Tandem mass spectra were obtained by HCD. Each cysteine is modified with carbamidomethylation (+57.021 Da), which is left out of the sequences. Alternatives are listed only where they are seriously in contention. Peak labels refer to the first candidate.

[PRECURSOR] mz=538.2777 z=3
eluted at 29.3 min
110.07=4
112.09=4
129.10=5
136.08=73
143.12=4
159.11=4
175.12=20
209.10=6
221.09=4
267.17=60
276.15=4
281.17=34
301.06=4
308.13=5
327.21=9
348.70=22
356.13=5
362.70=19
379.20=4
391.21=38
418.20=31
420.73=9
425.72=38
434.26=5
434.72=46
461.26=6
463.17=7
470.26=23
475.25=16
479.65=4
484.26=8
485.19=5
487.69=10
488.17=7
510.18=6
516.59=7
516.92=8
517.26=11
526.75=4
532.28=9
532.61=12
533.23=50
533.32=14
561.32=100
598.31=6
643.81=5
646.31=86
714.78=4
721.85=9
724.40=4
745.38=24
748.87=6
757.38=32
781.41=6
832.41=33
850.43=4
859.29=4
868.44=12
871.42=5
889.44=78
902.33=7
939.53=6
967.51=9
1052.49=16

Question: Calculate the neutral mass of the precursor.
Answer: With 1.00728 as the proton mass, (m/z − 1.00728) × 3 = 1611.811 Da.

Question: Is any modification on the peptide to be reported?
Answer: No, none to report.

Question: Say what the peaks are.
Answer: {"y1+ +R": 175.12, "y3+ +NE": 418.20, "y4+ +D": 533.23, "y5+ +L": 646.31, "y6+ +V": 745.38, "y7+ +S": 832.41, "y8+ +G": 889.44, "y9+ +Y": 1052.49, "y9++": 526.75, "y11++ +PH": 643.81, "y12++ +R": 721.85, "y13++ +A": 757.38, "b3+ +VAR": 327.21, "b5+ +PH": 561.32, "b5++": 281.17, "b6++ +Y": 362.70, "b7+ +G": 781.41, "b7++": 391.21, "b8+ +S": 868.44, "b8++": 434.72, "b9+ +V": 967.51, "b9++": 484.26, "b11++ +LD": 598.31, "y13-NH3++": 748.87, "b8-H2O+": 850.43, "b8-H2O++": 425.72, "b9-H2O++": 475.25, "a2+": 143.12, "int YGS": 308.13, "Imm-H": 110.07, "Imm-R-NH3": 112.09, "Imm-Y": 136.08}

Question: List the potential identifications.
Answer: VARPHYGSVLDNER (prob. 99%)

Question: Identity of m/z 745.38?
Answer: m/z 745.38 represents y6+, namely the last 6 residues (VLDNER), charge 1+.